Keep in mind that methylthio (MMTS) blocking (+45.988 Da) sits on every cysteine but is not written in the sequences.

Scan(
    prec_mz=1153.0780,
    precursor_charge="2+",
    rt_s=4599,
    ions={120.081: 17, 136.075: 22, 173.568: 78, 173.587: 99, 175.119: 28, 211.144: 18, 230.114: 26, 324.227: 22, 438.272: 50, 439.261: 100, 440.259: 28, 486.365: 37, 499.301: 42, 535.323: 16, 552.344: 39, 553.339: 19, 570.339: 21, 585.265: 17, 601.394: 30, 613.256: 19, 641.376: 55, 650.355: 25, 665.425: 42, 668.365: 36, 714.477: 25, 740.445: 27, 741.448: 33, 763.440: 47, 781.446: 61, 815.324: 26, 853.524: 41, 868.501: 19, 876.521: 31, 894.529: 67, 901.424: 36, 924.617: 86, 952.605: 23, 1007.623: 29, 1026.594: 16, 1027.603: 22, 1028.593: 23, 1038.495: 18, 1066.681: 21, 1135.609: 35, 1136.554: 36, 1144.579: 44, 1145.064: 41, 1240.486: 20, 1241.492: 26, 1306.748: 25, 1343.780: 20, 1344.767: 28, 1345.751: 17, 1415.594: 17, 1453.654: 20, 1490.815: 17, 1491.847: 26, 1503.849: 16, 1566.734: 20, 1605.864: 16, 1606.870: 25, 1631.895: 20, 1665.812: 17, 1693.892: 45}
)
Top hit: TGSETHSDFYDIVLVAAPLNR
How sure: 0.99
Modified residues: none; Elemental formula: C102H157N27O34; Calculated mass: 2304.1386 Da; Precursor mass error: +1.2 ppm; Matched intensity: 24%; Species: Mus musculus; Neutral mass: 2304.141 Da
Ion assignments: 120.08 (Imm-F), 136.08 (Imm-Y), 175.12 (y1), 499.30 (y4), 570.34 (y5), 585.27 (a6), 613.26 (b6), 641.38 (y6), 740.45 (y7), 815.32 (b8), 853.52 (y8), 952.61 (y9), 1144.58 (parent-17(2+)), 1240.49 (b11), 1241.49 (b11 isotope), 1343.78 (y12), 1490.82 (y13), 1605.86 (y14), 1606.87 (y14 isotope)

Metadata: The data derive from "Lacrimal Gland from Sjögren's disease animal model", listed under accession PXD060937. organism=Mus musculus. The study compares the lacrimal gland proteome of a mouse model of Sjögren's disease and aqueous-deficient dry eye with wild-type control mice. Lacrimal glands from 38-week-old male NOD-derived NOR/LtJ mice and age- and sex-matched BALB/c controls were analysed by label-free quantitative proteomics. Conditions of this sample: material: lacrimal gland; strain: NOR/LtJ (NOD-derived); health: Sjögren's disease model (dry eye); time: 38 weeks of age; extract: urea lysate, S-Trap tryptic digest. Enzymatic digestion was performed using trypsin. Instrument and fragmentation method: Orbitrap Fusion ETD, HCD.